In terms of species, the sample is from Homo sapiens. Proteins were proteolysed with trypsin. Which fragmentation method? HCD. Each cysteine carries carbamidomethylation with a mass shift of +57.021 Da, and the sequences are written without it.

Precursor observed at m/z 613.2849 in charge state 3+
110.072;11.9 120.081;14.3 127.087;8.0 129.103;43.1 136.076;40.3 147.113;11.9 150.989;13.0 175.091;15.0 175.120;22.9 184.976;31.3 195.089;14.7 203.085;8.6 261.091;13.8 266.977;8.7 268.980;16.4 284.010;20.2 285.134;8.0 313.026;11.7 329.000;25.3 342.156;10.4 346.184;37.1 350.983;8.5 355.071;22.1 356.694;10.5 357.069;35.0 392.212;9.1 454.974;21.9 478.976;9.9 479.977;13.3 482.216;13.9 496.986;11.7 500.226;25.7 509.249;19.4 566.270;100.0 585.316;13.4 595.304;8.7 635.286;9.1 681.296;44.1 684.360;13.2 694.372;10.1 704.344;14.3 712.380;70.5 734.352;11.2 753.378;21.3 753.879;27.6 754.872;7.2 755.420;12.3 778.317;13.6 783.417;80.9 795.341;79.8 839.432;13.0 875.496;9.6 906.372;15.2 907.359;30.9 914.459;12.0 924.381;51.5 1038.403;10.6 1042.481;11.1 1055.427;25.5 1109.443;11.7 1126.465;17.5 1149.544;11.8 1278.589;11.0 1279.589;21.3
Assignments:
m/z 175.120: y1
m/z 346.184: y3
m/z 509.249: y4
m/z 566.270: y5
m/z 681.296: y6
m/z 795.341: y7
m/z 924.381: y8
m/z 1055.427: y9
m/z 1126.465: y10
m/z 195.089: b2
m/z 342.156: b3
m/z 500.226: b5
m/z 712.380: b7
m/z 356.694: b7^2
m/z 783.417: b8
m/z 392.212: b8^2
m/z 914.459: b9
m/z 778.317: y7-NH3
m/z 906.372: y8-H2O
m/z 907.359: y8-NH3
m/z 1038.403: y9-NH3
m/z 1109.443: y10-NH3
m/z 482.216: b5-H2O
m/z 595.304: b6-H2O
m/z 694.372: b7-H2O
m/z 755.420: a8
m/z 175.091: internal AM-CO
m/z 203.085: internal AM
m/z 261.091: internal ME
m/z 285.134: internal HF
m/z 110.072: immonium H
m/z 120.081: immonium F
m/z 136.076: immonium Y
Leading candidate: GHFSALVAMENDGYGNR, firm, 99%
Modified residues: none
Chemical formula: C78H116N24O26S
Monoisotopic mass: 1836.8213 Da
Error: +6.3 ppm
Share of listed intensity explained: 63%
Bonds covered: 12 of 16
Taxon: Homo sapiens